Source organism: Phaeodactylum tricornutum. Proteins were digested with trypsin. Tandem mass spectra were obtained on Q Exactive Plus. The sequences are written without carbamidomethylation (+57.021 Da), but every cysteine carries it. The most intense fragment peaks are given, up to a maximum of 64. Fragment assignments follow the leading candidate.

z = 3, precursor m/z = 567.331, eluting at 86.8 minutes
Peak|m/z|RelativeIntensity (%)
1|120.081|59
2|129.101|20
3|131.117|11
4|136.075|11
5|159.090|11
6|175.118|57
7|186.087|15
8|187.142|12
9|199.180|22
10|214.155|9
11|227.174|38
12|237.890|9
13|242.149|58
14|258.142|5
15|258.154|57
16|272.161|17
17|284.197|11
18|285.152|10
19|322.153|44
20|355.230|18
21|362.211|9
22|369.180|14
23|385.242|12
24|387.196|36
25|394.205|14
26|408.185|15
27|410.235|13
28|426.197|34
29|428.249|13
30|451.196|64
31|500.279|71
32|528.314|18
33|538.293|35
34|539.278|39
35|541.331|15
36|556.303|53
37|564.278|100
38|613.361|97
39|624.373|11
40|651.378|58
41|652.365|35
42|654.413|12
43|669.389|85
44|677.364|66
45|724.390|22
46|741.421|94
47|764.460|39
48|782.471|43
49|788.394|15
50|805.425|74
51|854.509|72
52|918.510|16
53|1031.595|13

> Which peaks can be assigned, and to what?
y1: 175.118
b2: 186.087
internal LI-CO: 199.180
internal LQ-CO: 214.155
internal LI: 227.174
internal LQ: 242.149
internal GVT: 258.142
y2-CH4SO: 258.154
internal TGL: 272.161
internal GLI: 284.197
b3: 285.152
y2: 322.153
internal LLQ: 355.230
b4-NH3: 369.180
internal TGLI: 385.242
y3-CH4SO: 387.196
y6-H2O^2: 394.205
b5-NH3: 426.197
y3: 451.196
y4-CH4SO: 500.279
a6: 528.314
b6-H2O: 538.293
b6-NH3: 539.278
b6: 556.303
y4: 564.278
y5-CH4SO: 613.361
b7-H2O: 651.378
b7-NH3: 652.365
b7: 669.389
y5: 677.364
y6-CH4SO: 741.421
b8-H2O: 764.460
b8: 782.471
y6-NH3: 788.394
y6: 805.425
y7-CH4SO: 854.509
y7: 918.510
y8: 1031.595

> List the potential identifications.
{"QGVTGLILLQLLEM(+15.99)R": "99%"}